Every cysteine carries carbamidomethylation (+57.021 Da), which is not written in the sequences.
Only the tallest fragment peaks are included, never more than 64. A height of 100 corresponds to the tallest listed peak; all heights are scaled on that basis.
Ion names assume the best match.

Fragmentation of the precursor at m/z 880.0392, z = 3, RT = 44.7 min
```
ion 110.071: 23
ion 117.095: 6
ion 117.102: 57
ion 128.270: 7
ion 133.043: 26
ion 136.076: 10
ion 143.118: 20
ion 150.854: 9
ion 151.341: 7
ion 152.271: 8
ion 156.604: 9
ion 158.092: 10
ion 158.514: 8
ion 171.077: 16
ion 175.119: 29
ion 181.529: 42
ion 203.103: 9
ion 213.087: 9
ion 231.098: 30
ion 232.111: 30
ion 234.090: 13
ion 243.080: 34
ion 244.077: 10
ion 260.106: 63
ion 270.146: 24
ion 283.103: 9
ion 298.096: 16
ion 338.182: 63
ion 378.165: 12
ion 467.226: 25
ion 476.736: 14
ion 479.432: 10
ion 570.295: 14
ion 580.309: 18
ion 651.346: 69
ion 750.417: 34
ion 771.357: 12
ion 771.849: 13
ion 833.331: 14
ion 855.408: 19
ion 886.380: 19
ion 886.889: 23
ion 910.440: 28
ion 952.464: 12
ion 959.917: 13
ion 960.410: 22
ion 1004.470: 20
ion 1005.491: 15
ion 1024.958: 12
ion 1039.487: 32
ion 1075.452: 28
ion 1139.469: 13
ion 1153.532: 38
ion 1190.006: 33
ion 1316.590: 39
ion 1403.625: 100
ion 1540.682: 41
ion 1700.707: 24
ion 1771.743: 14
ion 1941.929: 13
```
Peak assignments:
175.12  y1
338.18  y2
467.23  y3
580.31  y4
651.35  y5
750.42  y6
910.44  y7
1039.49  y8
1153.53  y9
1316.59  y10
1403.63  y11
1540.68  y12
1700.71  y13
1771.74  y14
886.38  y14^2
959.92  y15^2
1139.47  y18^2
1190.01  y19^2
260.11  b2
158.09  y1-NH3
232.11  a2
203.10  internal-TE-CO
213.09  internal-TE-H2O
231.10  internal-TE
298.10  internal-CH
378.17  internal-TEF
110.07  H immonium
133.04  C(cam) immonium
136.08  Y immonium
886.89  y14^2 isotope
Top candidate: VCTETEFACHSYNECVALEYR
Certainty: 99%
Explained intensity: 64%
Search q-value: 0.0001
Taxon: Mus musculus
Measured neutral mass: 2637.096 Da

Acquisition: The sample was taken from Mus musculus. Liver decellularized with NaCl then SDS and acetone wash; reduced, alkylated, PNGase F deglycosylated, digested with Lys-C and trypsin, C18 desalted; nanoLC on C18 column, Orbitrap Eclipse with FAIMS, label-free DDA with HCD. Proteins were subjected to digestion with trypsin. Fragmentation was done with HCD.